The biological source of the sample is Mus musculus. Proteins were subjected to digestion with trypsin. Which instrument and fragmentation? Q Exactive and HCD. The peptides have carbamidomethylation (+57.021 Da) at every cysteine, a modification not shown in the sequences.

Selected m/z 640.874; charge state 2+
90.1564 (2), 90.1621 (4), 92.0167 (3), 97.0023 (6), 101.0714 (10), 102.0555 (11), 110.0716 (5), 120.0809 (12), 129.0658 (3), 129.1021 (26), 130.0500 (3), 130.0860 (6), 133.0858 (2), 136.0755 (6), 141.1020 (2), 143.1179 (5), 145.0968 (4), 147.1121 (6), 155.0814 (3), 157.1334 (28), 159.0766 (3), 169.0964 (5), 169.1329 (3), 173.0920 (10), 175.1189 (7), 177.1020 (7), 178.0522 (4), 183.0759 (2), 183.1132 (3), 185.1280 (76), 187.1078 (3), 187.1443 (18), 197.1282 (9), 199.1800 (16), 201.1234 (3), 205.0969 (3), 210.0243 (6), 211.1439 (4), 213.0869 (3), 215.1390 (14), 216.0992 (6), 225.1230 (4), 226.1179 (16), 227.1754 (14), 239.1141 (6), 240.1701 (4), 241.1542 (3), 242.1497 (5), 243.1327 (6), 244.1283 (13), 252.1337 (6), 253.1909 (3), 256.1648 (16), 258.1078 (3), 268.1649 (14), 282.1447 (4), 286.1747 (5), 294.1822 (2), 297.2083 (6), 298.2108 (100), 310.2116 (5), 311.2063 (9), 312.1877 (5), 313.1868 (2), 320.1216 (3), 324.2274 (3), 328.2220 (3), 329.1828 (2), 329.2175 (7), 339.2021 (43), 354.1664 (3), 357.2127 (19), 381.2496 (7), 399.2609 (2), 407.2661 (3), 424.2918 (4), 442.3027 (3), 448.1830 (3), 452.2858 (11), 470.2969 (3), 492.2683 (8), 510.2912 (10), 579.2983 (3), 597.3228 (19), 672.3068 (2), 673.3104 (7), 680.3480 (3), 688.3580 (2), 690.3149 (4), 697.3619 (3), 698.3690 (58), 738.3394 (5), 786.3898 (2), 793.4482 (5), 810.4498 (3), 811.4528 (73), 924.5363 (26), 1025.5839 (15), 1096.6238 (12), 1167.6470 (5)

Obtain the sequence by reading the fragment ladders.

Precursor at m/z 640.874 and 2+, hence neutral mass 1279.733 Da.

y series, C-terminal end first, starting from the mass of water plus a proton (19.018):
y? 298.2108: +279.1930 = an unresolved gap
y? 510.2912: +212.0804 = a mass that would fit D + P
y? 597.3228: +87.0316 = S
y? 698.3690: +101.0462 = T
y? 811.4528: +113.0838 = L/I
y? 924.5363: +113.0835 = L/I
y? 1025.5839: +101.0476 = T
Difference between MH+ and the last y ion: 255.16 = a mass that would fit R + V

Series: b; read from: N-terminus; start: a proton (1.007):
b2 185.1280: +184.1207 = a mass that would fit A + L/I
b3 256.1648: +71.0368 = A
b4 357.2127: +101.0479 = T
b5 470.2969: +113.0842 = L/I
b? 1096.6238: +626.3269 = an unresolved gap
Last b ion to whole peptide (MH+, less water): 166.11 = R(+10.01)

Between the cleavages of b 1096.6238 and y 298.2108, by the precursor mass: 113.09 = L/I

From these steps alone: (184.1207 Da)ATLLTS(212.0804 Da)LR[Label:13C(6)15N(4)]. Any L could be I.

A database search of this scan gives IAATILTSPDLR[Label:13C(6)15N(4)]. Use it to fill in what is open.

184.1207 = IA (calculated 184.121)
212.0804 = PD (calculated 212.080)
Whole peptide: calculated 1279.738 Da, measured 1279.733.

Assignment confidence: confident, 99%
Peak identities: [(145.0968, "internal-AT-CO"), (155.0814, "internal-AT-H2O"), (157.1334, "a2"), (173.0920, "internal-AT"), (185.1280, "b2"), (187.1443, "internal-TI-CO"), (197.1282, "internal-TI-H2O"), (199.1800, "internal-IL-CO"), (213.0869, "internal-PD"), (215.1390, "internal-TI"), (226.1179, "internal-AAT-H2O"), (227.1754, "internal-IL"), (244.1283, "internal-AAT"), (256.1648, "b3"), (268.1649, "internal-ATI-H2O"), (286.1747, "internal-ATI"), (298.2108, "y2"), (310.2116, "internal-TIL-H2O"), (328.2220, "internal-TIL"), (329.2175, "a4"), (339.2021, "b4-H2O"), (357.2127, "b4"), (399.2609, "internal-ATIL"), (442.3027, "a5"), (452.2858, "b5-H2O"), (470.2969, "b5"), (510.2912, "y4"), (597.3228, "y5"), (698.3690, "y6"), (793.4482, "y7-H2O"), (811.4528, "y7"), (924.5363, "y8"), (1025.5839, "y9"), (1096.6238, "b11")]